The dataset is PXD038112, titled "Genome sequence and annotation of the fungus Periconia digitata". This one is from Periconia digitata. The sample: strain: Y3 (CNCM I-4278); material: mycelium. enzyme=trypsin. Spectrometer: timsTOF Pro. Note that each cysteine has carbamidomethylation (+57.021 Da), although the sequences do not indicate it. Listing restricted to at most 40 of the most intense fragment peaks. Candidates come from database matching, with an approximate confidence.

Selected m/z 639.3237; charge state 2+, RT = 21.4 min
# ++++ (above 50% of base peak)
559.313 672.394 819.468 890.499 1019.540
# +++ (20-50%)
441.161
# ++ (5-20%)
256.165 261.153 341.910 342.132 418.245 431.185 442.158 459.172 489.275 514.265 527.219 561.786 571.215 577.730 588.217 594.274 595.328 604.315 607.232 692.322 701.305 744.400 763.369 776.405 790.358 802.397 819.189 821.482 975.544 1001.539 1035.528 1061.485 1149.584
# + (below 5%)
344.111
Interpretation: EEEAFLAAQAAK (secure)
PTMs: none | Molecular formula: C56H88N14O20 | Precursor mass error: +2.3 ppm | Species: Periconia digitata | Neutral mass: 1276.633 Da | Stretches of unproven order: A8-K12
Peak labels:
559.31,y6
672.39,y7
819.47,y8
890.50,y9
1019.54,y10
459.17,b4
790.36,b7
1001.54,y10-H2O
441.16,b4-H2O
588.22,b5-H2O
701.31,b6-H2O
256.17,int(LAA)